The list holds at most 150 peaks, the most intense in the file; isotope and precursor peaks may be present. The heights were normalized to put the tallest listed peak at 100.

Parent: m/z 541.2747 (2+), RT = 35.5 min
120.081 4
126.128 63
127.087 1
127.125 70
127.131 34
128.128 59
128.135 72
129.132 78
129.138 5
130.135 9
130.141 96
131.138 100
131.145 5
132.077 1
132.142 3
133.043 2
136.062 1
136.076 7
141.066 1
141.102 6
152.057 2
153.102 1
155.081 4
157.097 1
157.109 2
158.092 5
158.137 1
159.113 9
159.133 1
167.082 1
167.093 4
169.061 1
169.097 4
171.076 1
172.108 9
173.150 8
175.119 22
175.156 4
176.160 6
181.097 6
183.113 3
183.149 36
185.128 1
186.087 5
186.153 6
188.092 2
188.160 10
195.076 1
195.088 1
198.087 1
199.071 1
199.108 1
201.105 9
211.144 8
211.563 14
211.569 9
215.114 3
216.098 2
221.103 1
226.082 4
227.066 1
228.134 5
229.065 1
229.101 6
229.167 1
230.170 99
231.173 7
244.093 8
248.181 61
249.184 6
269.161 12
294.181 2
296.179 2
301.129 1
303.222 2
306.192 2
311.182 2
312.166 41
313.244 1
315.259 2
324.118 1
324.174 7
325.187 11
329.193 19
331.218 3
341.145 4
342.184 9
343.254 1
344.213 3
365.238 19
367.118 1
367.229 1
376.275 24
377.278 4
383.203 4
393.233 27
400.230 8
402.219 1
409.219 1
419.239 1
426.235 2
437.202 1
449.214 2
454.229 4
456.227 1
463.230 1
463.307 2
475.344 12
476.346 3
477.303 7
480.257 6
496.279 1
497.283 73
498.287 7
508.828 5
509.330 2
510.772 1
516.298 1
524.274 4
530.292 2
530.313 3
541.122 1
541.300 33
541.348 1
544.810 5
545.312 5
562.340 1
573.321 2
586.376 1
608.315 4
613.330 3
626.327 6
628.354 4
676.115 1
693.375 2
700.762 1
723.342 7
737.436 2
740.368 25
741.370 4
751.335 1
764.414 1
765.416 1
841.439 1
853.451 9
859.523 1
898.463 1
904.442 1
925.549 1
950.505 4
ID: MPINEPAPGR (high)
Mods: none; Calculated monoisotopic mass: 1080.5386 Da; Bonds covered: 8 of 9; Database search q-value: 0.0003; Observed mass: 1080.535 Da; Order not shown by the fragments: P8-G9
Fragment ions:
175.119  y1 +R
329.193  y3 +PG
400.230  y4 +A
497.283  y5 +P
626.327  y6 +E
740.368  y7 +N
853.451  y8 +I
950.505  y9 +P
229.101  b2 +MP
342.184  b3 +I
456.227  b4 +N
157.109  y1-H2O
158.092  y1-NH3
215.114  y2-NH3
311.182  y3-H2O
312.166  y3-NH3
383.203  y4-NH3
480.257  y5-NH3
608.315  y6-H2O
723.342  y7-NH3
324.174  b3-H2O
201.105  a2
325.187  int(PIN)
341.145  int(NEP)
454.229  int(PINE)
126.128  reporter ion
127.125  reporter ion
127.131  reporter ion
128.128  reporter ion
128.135  reporter ion
129.132  reporter ion
129.138  reporter ion
130.135  reporter ion
130.141  reporter ion
131.138  reporter ion
131.145  reporter ion
132.142  reporter ion 13C
498.287  y5 13C
741.370  y7 13C

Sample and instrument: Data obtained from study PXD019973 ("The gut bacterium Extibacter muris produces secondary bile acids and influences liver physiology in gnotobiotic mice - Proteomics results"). Sample species: Mus musculus. Conditions of this sample: material: liver. Proteins were proteolysed with trypsin. Mass spectrometer used: Q Exactive HF.